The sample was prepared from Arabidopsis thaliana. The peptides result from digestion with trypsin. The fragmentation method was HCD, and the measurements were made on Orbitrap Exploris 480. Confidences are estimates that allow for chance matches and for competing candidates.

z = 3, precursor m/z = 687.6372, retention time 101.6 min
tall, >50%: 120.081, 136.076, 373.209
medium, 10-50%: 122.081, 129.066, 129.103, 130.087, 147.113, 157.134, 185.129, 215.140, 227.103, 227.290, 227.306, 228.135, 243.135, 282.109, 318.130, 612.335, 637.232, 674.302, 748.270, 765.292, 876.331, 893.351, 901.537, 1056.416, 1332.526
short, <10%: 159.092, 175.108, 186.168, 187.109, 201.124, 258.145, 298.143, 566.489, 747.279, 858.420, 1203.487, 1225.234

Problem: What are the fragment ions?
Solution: 147.113 -> y1 +K; 373.209 -> y3 +PE; 187.109 -> y3++; 637.232 -> y5 +C(+45.99)D; 765.292 -> y6 +Q; 893.351 -> y7 +Q; 1056.416 -> y8 +Y; 1203.487 -> y9 +F; 1332.526 -> y10 +E; 185.129 -> b2 +AL; 858.420 -> b8; 129.103 -> y1-H2O; 130.087 -> y1-NH3; 258.145 -> y2-H2O; 747.279 -> y6-H2O; 748.270 -> y6-NH3; 876.331 -> y7-NH3; 157.134 -> a2; 215.140 -> int(LT); 227.103 -> int(PE); 228.135 -> int(VQ); 318.130 -> int(TTD); 120.081 -> F immonium; 136.076 -> Y immonium

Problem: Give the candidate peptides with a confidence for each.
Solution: {"ALTTDVQEFYQQC(+45.99)DPEK": 0.99}

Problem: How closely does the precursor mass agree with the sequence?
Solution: Calc. m/z 687.6362, error +1.5 ppm.

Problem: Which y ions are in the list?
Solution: y1, y3, y5, y6, y7, y8, y9 and y10.